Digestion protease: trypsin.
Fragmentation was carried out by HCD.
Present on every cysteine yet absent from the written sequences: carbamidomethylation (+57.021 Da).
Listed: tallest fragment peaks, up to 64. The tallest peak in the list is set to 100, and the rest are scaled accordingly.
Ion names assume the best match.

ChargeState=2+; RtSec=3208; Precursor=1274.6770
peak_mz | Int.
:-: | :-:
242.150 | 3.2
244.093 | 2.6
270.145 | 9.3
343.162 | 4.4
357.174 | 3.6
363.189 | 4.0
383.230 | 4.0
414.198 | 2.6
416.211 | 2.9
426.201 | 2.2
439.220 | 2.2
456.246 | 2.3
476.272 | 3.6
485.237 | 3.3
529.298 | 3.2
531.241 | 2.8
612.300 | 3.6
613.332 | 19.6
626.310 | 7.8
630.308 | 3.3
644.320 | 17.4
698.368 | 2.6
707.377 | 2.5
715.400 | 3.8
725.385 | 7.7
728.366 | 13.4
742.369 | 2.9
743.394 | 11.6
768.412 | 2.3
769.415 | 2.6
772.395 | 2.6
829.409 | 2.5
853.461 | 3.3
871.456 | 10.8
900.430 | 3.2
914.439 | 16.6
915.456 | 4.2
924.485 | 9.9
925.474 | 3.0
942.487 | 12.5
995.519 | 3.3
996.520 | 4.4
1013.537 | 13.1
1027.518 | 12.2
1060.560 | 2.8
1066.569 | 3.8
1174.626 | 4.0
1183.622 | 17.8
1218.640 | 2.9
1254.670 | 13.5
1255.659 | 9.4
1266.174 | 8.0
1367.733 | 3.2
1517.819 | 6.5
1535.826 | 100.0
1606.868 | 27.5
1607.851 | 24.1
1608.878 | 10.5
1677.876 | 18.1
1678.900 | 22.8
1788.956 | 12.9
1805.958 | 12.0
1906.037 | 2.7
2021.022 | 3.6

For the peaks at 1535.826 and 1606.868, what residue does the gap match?
Gap: 71.042 | Match: alanine (A) | Residue mass: 71.037

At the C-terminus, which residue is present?
Lysine (K).

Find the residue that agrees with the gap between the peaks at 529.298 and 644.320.
Gap of 115.022 observed, consistent with residue mass 115.027 for aspartate (D).

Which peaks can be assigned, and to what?
internal LQ 242.150
internal QD 244.093
b3-H2O 270.145
internal QDV 343.162
internal LQD 357.174
y3 363.189
b4-H2O 383.230
internal DVQA 414.198
internal LQDV 456.246
y4 476.272
b5 529.298
y5 613.332
b6-H2O 626.310
b6 644.320
a7 715.400
b7-H2O 725.385
y6 728.366
b7 743.394
y14^2 768.412
b8 871.456
y7 914.439
b9-H2O 924.485
b9-NH3 925.474
b9 942.487
b10-H2O 995.519
b10 1013.537
y8 1027.518
y22^2 1174.626
y10 1183.622
y11 1254.670
precursor-NH3^2 1266.174
y12 1367.733
y14-H2O 1517.819
y14 1535.826
y15 1606.868
y16 1677.876
y17-NH3 1788.956
y17 1805.958

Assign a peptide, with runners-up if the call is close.
LSSLQDVQAAPALAGVLWDHLSEK, probability 0.99

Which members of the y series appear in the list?
y3, y4, y5, y6, y7, y8, y10, y11, y12, y14, y15, y16, y17 and y22.

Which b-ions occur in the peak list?
b5, b6, b7, b8, b9 and b10.

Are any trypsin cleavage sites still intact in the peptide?
No.

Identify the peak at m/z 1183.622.
m/z 1183.622 corresponds to y10, i.e. the last 10 residues (GVLWDHLSEK), charge 1+.